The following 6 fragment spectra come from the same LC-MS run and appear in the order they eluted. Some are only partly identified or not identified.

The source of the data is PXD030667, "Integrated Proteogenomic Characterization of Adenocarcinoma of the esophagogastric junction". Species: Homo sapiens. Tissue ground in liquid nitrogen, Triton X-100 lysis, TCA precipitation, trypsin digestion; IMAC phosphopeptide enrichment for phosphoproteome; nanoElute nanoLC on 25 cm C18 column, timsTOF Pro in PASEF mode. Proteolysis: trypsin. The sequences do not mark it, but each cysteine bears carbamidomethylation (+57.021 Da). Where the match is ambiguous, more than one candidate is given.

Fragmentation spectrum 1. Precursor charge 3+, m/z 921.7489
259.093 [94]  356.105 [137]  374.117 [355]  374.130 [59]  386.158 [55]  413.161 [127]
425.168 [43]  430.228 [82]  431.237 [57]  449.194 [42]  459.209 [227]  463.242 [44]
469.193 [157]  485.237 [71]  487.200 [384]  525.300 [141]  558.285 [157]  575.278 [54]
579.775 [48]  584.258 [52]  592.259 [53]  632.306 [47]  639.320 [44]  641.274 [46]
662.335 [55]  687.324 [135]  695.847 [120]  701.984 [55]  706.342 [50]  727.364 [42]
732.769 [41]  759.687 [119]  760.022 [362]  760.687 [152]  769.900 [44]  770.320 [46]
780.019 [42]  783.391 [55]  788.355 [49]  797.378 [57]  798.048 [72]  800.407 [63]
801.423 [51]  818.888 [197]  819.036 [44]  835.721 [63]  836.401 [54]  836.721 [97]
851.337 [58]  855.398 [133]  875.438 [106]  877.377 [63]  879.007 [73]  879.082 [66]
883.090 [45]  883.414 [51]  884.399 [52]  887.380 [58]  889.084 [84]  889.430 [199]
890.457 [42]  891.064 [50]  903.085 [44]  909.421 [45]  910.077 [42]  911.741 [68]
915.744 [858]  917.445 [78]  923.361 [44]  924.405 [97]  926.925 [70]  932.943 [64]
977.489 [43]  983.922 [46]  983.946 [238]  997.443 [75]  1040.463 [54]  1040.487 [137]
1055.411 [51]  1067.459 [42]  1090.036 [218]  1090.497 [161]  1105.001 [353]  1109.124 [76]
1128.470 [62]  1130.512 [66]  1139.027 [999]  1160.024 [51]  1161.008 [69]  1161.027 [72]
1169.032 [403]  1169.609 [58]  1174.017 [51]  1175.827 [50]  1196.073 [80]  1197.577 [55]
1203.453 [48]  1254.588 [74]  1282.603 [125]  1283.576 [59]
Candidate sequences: {"EEDLPGEEDLPEVKPKS[Phospho]EEEGSLK": 0.95}
Molecular formula: C114H184N27O50P
Bonds covered: 11 of 23
Organism: Homo sapiens
Order not shown by the fragments: P11-K14, P15-E18, E19-K24
Labelled peaks: y20++ at 1139.027, precursor-H2O+++ at 915.744, b4 at 487.200, b3 at 374.117, a4 at 459.209, y20-H3PO4++ at 1090.036, y14++ at 818.888, y19++ at 1090.497, b4-H2O at 469.193, b3-H2O at 356.105, PGEE internal at 413.161, y15++ at 875.438, b2 at 259.093, precursor-H3PO4+++ at 889.084, y20-NH3++ at 1130.512, y16++ at 932.943, y22+++ at 835.721, y21+++ at 797.378, y6 at 662.335, y10++ at 592.259, b5 at 584.258, b21-H3PO4++ at 1160.024, b6 at 641.274, b7 at 770.320, y14-H3PO4++ at 769.900

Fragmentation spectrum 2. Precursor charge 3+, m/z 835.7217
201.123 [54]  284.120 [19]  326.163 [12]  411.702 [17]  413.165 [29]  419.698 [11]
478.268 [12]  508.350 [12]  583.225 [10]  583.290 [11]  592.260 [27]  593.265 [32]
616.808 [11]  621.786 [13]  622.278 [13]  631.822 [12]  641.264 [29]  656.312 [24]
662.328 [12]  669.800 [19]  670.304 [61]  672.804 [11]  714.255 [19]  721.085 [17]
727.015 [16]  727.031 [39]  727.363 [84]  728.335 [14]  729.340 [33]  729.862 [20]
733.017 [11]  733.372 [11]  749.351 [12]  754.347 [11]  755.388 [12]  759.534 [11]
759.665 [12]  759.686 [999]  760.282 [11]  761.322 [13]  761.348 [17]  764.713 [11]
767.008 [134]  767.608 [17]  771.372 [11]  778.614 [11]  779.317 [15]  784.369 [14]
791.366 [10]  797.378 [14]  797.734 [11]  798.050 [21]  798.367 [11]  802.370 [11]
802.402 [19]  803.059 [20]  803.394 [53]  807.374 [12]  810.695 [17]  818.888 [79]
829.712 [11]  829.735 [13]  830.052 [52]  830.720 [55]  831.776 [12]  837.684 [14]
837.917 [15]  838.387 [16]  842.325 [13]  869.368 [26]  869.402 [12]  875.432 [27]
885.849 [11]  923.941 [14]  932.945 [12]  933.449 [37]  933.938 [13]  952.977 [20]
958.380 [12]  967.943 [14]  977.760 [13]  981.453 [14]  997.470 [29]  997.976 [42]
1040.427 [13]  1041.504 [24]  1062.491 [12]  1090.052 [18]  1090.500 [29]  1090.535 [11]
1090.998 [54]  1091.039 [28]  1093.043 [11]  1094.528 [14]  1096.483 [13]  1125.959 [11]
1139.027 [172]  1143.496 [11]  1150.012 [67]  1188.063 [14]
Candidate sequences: {"DLPGEEDLPEVKPKS[Phospho]EEEGSLK": 0.90, "DLPGEEDLPEVKPKSEEEGS[Phospho]LK": 0.10}
The peaks do not settle the modification site.
Molecular formula: C104H170N25O44P
Bonds covered: 12 of 21
Organism: Homo sapiens
Order not shown by the fragments: G4-E5, P9-V11, P13-K14, E17-K22
Labelled peaks, taking the likeliest candidate: y20+++ at 759.686, y20++ at 1139.027, y14++ at 818.888, a2 at 201.123, y19++ 13C at 1090.998, precursor-H3PO4+++ 13C at 803.394, precursor-NH3+++ at 830.052, y17++ 13C at 997.976, y19++ at 1090.500, y17++ at 997.470, y10++ at 592.260, y15++ at 875.432, y19-H3PO4++ at 1041.504, y11++ at 656.312, precursor-H3PO4+++ at 803.059, y20-H3PO4++ at 1090.052, y13-H2O++ at 761.348, y16-H2O++ at 923.941, y21+++ at 797.378, b8 at 869.402, y16++ at 932.945, y8 at 958.380, y6 at 662.328, precursor-H2O+++ at 829.712, y7 at 791.366

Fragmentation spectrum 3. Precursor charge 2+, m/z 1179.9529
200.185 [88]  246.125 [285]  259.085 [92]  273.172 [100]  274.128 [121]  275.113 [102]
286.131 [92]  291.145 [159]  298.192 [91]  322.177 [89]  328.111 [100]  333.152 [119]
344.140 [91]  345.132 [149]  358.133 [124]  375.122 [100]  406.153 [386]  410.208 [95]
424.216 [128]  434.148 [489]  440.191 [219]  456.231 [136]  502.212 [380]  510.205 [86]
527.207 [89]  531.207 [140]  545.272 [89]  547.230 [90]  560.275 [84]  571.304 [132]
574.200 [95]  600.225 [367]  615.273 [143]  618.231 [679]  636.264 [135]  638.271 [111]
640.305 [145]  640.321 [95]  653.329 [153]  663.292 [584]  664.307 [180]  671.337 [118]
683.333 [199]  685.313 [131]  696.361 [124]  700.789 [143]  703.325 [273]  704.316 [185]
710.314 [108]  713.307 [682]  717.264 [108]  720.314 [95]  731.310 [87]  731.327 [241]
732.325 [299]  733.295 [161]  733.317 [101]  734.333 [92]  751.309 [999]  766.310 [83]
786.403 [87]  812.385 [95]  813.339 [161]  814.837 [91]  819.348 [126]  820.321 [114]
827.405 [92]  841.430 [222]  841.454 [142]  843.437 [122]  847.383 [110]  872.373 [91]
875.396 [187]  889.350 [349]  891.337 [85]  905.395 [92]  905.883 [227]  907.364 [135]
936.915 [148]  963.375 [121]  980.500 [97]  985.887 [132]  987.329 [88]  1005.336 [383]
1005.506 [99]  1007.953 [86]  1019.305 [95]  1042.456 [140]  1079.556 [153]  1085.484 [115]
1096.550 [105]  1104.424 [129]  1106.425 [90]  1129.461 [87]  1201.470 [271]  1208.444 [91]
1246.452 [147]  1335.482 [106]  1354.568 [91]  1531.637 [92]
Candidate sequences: {"CICPSLPYS[Phospho]PVSS[Phospho]PQSS[Phospho]PR": 0.70, "CICPSLPYS[Phospho]PVSS[Phospho]PQS[Phospho]SPR": 0.15, "CICPSLPY[Phospho]SPVSS[Phospho]PQSS[Phospho]PR": 0.05}
The peaks do not settle the modification site.
Organism: Homo sapiens
Labelled peaks, taking the likeliest candidate: y6 at 751.309, b6-H2O at 713.307, b5 at 618.231, b3 at 434.148, a3 at 406.153, y8 at 1005.336, b5-H2O at 600.225, a2 at 246.125, a6 at 703.325, y10 at 1201.470, b6 at 731.327, y6-H2O at 733.295, y6-H3PO4 at 653.329, b4 at 531.207, y8-H3PO4 at 907.364, y9 at 1104.424, y16++ at 963.375, y7-H3PO4 at 820.321, y12-H3PO4++ at 717.264, b11 at 1354.568, y8-H2O at 987.329

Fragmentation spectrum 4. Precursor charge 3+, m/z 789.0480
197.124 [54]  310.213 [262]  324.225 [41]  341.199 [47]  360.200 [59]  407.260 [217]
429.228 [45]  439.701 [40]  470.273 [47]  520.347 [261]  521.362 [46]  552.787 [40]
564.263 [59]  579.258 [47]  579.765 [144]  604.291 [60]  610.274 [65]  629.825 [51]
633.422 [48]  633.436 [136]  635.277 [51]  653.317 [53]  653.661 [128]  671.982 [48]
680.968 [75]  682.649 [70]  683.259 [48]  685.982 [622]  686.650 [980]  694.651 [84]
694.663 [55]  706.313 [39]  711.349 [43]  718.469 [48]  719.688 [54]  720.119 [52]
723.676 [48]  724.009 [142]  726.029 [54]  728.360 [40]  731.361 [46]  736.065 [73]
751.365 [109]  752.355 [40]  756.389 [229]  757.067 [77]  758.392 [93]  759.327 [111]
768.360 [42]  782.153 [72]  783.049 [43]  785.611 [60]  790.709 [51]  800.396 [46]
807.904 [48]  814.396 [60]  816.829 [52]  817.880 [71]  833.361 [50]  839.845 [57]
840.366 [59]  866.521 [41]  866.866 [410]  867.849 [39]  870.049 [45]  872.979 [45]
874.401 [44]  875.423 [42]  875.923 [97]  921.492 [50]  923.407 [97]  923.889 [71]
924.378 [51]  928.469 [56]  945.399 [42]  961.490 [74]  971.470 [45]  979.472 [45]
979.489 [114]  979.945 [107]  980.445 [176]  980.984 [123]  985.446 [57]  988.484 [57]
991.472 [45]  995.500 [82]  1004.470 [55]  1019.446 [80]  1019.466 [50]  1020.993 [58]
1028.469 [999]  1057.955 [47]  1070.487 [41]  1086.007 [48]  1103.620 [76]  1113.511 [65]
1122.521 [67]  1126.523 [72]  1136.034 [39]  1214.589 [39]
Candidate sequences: no reliable match

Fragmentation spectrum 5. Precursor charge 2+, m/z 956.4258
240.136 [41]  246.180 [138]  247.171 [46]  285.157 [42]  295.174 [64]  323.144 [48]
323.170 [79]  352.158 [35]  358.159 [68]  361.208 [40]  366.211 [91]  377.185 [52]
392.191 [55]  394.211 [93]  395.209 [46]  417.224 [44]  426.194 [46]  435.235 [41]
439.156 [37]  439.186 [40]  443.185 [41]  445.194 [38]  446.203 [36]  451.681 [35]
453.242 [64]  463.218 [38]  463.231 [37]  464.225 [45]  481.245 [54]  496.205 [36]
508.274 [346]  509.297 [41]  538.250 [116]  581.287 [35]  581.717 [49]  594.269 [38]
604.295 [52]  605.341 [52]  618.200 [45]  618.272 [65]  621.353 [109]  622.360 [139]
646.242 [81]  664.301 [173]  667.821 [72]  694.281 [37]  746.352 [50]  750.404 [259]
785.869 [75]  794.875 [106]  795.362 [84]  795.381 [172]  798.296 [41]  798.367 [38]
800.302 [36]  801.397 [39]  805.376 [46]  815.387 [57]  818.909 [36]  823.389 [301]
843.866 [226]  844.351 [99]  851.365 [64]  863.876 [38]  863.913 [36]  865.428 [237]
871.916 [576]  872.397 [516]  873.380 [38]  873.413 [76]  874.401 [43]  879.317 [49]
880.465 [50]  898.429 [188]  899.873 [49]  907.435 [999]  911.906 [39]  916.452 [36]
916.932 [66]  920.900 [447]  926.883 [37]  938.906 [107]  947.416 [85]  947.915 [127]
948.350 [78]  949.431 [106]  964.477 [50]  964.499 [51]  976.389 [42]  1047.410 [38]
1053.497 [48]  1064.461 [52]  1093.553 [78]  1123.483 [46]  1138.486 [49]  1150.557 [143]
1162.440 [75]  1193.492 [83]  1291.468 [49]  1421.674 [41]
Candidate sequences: {"APGPASGGS[Phospho]GEVDELFDVK": 0.60, "APGPAS[Phospho]GGSGEVDELFDVK": 0.40}
The peaks do not settle the modification site.
Organism: Homo sapiens
Labelled peaks, taking the likeliest candidate: precursor-H3PO4++ at 907.435, y18-H3PO4++ at 871.916, y18++ at 920.900, y4 at 508.274, y17-H3PO4++ at 823.389, y6 at 750.404, y7 at 865.428, y16++ at 843.866, b9-H3PO4 at 664.301, y16-H3PO4++ 13C at 795.381, y10 at 1150.557, y2 at 246.180, precursor-NH3++ at 947.915, y5 at 621.353, y16-H3PO4++ at 794.875, b12-H3PO4 at 949.431, b5 at 394.211, a5 at 366.211, precursor-H2O++ at 947.416, b14-H3PO4 at 1193.492, b4 at 323.170, y9 at 1093.553, b11 at 948.350, b13 at 1162.440, DEL internal at 358.159, a4 at 295.174, a6 at 453.242, b6 at 481.245, b13-H3PO4 at 1064.461, y8 at 964.499, y15-H3PO4++ at 746.352, b14 at 1291.468, y3 at 361.208, y18-H2O++ at 911.906, y17-NH3++ at 863.876, b12 at 1047.410, b6-H2O at 463.231

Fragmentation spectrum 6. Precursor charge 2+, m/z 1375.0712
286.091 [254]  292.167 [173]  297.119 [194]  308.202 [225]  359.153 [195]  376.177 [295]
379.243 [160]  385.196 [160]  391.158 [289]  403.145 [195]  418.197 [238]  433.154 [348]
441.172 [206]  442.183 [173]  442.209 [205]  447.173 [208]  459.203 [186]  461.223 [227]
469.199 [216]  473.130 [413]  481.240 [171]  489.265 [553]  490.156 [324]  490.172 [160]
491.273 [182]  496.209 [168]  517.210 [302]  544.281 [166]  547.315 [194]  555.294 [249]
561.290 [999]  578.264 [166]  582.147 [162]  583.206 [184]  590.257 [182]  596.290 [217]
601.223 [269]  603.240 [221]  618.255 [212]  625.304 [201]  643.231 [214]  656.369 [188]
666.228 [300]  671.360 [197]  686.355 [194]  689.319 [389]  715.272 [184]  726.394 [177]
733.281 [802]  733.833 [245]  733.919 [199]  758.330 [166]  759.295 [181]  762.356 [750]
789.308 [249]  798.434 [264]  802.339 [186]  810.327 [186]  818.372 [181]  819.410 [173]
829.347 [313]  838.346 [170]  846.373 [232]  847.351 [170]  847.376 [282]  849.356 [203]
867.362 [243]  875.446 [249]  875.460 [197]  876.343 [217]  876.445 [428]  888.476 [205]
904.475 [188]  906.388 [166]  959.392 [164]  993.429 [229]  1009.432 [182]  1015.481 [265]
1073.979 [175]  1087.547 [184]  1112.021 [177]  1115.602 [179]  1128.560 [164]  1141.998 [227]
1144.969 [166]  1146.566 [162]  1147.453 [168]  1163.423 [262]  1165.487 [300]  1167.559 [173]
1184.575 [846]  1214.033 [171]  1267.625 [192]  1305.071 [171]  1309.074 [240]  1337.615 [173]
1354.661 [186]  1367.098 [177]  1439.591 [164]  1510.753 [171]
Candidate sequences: {"SGVDQMDLFGDMST[Phospho]PPDLNSPTESK selected as M+1": 0.80, "SGVDQMDLFGDMS[Phospho]TPPDLNSPTESK selected as M+1": 0.20}
The peaks do not settle the modification site.
Organism: Homo sapiens
Labelled peaks, taking the likeliest candidate: y5 at 561.290, y11 at 1184.575, b7 at 733.281, y7 at 762.356, y8 13C at 876.445, DQMD internal at 490.156, b8-NH3 at 829.347, b11 at 1165.487, b8 13C at 847.376, b6-NH3 at 601.223, y8 at 875.446, b8 at 846.373, b9 at 993.429, b5-H2O at 469.199, b6 at 618.255, b4 at 359.153, y12-H3PO4 at 1267.625, y13-H3PO4 at 1354.661, b7-H2O at 715.272, y10 at 1087.547, a6 at 590.257, a8 at 818.372, y11-NH3 at 1167.559, b11-H2O at 1147.453